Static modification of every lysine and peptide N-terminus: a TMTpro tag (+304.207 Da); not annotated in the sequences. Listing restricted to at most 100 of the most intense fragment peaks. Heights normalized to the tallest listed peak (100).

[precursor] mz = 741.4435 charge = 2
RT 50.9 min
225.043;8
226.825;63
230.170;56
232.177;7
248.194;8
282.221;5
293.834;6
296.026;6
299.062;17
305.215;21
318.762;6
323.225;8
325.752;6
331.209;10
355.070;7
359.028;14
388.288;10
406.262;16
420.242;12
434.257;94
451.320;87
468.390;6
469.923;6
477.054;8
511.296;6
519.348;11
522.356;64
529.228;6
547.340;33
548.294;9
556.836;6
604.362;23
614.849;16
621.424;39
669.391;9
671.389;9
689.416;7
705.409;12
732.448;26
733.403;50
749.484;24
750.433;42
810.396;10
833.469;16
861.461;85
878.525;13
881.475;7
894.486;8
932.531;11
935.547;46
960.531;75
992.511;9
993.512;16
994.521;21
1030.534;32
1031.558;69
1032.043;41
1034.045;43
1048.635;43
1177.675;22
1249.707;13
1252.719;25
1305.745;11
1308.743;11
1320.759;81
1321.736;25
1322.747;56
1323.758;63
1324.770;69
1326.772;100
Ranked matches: {"ELGEQVAK": 0.99}
Modified residues: only the fixed ones
Mass error: -1.5 ppm
Explained intensity: 40%
Bond coverage: 7 of 7
Protein match: RNA helicase (Bd1370, Q6MN90)
Residues: 142-149
Measured neutral mass: 1480.872 Da
Residues the ladder does not order: none
Annotation:
| m/z | ion |
|---|---|
| 451.320 | y1 |
| 522.356 | y2 |
| 621.424 | y3 |
| 749.484 | y4 |
| 878.525 | y5 |
| 935.547 | y6 |
| 1048.635 | y7 |
| 434.257 | b1 |
| 547.340 | b2 |
| 604.362 | b3 |
| 733.403 | b4 |
| 861.461 | b5 |
| 960.531 | b6 |
| 406.262 | a1 |
| 519.348 | a2 |
| 705.409 | a4 |
| 833.469 | a5 |
| 932.531 | a6 |
| 305.215 | intact tag |

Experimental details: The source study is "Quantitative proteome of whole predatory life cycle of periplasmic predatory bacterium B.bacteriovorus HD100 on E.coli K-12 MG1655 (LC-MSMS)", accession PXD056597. Taxonomy: Bdellovibrio bacteriovorus HD100. The proteins were cleaved with trypsin. The peptides were measured on Orbitrap Fusion Lumos.